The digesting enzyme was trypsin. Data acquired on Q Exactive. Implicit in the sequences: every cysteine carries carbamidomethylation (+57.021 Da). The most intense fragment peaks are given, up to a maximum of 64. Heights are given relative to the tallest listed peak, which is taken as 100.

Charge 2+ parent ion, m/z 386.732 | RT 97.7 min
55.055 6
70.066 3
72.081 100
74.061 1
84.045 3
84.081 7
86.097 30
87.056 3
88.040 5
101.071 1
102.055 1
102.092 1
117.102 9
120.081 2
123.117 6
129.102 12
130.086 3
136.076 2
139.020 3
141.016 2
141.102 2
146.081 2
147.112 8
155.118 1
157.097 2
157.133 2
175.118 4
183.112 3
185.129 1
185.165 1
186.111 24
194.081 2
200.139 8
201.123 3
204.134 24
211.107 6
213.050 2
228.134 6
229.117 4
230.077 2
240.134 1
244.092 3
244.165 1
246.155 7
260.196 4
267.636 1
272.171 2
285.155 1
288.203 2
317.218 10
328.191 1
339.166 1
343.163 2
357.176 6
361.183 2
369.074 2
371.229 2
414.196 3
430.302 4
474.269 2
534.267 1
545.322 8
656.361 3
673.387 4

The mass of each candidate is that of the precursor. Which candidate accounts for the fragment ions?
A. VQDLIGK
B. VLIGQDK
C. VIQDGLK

VQDLIGK, labeled A. Matched ions (b and y): 7 for A, 2 for B and 4 for C.

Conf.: 99%
Fragment assignments: {"Imm-V": 72.08, "Imm-L/I": 86.10, "y2": 204.13, "y1-18": 129.10, "y3": 317.22, "a2": 200.14, "y1": 147.11, "Imm-K-17": 84.08, "b2": 228.13, "internal QDL": 357.18, "b2-17": 211.11, "Imm-D": 88.04, "y4": 430.30, "y6": 673.39, "internal DL": 229.12, "internal QD": 244.09, "internal DL-28": 201.12, "y6-17": 656.36, "y1-17": 130.09, "Imm-Q-17": 84.05, "b3": 343.16, "y6-18^2+": 328.19, "Imm-Q": 101.07}